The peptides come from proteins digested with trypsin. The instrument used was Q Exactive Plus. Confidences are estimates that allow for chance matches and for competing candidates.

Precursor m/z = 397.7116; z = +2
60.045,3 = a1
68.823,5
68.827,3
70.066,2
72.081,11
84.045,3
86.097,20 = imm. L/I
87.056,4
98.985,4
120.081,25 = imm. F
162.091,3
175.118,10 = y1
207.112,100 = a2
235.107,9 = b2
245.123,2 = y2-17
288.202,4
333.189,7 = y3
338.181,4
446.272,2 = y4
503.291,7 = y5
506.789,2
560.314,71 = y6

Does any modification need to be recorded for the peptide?
No reportable modification.

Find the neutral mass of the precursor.
A neutral mass of 793.409 Da follows from (m/z − 1.00728) × 2.

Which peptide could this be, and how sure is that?
SFGGLASR (very high)